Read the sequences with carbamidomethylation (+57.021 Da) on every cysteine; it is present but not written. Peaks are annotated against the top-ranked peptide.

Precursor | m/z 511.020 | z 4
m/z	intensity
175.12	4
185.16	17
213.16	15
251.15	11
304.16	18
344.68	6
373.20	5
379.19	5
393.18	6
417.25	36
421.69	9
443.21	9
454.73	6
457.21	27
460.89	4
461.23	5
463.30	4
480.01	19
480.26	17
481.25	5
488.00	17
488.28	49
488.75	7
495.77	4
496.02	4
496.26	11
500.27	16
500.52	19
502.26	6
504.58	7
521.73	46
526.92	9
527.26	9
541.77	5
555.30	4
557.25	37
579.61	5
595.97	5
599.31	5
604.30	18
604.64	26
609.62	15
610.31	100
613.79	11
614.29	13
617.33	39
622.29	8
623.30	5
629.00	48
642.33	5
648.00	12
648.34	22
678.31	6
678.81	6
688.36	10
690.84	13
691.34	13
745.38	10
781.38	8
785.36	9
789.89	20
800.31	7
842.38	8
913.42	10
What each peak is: none
Rank 1: none found
Precursor neutral mass: 2040.051 Da

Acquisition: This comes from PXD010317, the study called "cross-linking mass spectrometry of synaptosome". Taxon: Mus musculus. Conditions of this sample: run type: fraction series; strain: C57BL/6; material: hippocampus; extract: synaptosome fraction; treatment: DSSO cross-linking; fraction: SCX fraction 18. Digestion: trypsin. Spectra were acquired by CID fragmentation; the instrument was LTQ Orbitrap Elite.